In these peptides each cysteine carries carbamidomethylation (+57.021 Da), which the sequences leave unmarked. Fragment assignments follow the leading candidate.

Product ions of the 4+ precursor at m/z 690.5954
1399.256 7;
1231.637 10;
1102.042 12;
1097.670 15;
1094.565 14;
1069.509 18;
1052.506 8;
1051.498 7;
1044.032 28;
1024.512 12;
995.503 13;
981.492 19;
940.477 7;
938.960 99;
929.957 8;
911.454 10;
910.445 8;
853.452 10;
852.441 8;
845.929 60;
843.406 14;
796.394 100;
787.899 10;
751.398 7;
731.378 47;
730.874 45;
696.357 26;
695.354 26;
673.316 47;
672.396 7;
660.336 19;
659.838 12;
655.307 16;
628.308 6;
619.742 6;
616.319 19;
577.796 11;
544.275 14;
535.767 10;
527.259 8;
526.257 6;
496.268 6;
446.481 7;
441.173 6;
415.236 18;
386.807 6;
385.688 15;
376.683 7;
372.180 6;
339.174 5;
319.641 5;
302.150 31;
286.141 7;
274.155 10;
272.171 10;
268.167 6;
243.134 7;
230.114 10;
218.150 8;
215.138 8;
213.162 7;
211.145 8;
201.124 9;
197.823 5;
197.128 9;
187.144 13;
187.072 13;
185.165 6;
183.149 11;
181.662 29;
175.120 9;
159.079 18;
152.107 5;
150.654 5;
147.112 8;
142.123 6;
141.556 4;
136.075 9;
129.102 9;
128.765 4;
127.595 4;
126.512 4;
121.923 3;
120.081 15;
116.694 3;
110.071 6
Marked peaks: 147.11 (y(1)) | 218.15 (y(2)) | 751.40 (y(6)) | 852.44 (y(7)) | 981.49 (y(8)) | 1094.57 (y(9)) | 1231.64 (y(10)) | 616.32 (y(10)(2+)) | 659.84 (y(11)(2+)) | 695.35 (y(12)(2+)) | 730.87 (y(13)(2+)) | 796.39 (y(14)(2+)) | 845.93 (y(15)(2+)) | 910.45 (y(16)(2+)) | 938.96 (y(17)(2+)) | 995.50 (y(18)(2+)) | 1044.03 (y(19)(2+)) | 696.36 (y(19)(3+)) | 215.14 (b(2)) | 673.32 (b(6)) | 940.48 (b(9)) | 1069.51 (b(10)) | 129.10 (y(1)-H2O) | 201.12 (y(2)-NH3) | 929.96 (y(17)-H2O(2+)) | 197.13 (b(2)-H2O) | 655.31 (b(6)-H2O) | 1051.50 (b(10)-H2O) | 1052.51 (b(10)-NH3) | 187.14 (a(2)) | 183.15 (int. PL-CO) | 187.07 (int. GE) | 211.15 (int. PL) | 230.11 (int. TQ) | 243.13 (int. IE) | 268.17 (int. PLG) | 286.14 (int. GEV) | 110.07 (immonium H) | 120.08 (immonium F) | 660.34 (y(11)(2+) iso1) | 731.38 (y(13)(2+) iso1)
Possible sequences:
1) LTQTNDPLGEVMAASHIETFKEEAK (confidence 0.99)
Calculated mass: 2758.3484 Da; Explained intensity: 66%; Protein match: Chorismate pyruvate-lyase (Rv2949c, P9WIC5); Position in protein: 106-130; Organism: Mycobacterium tuberculosis

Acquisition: Organism of origin: Mycobacterium tuberculosis H37Rv. The enzyme used for digestion was trypsin. Instrument of acquisition: Orbitrap Eclipse.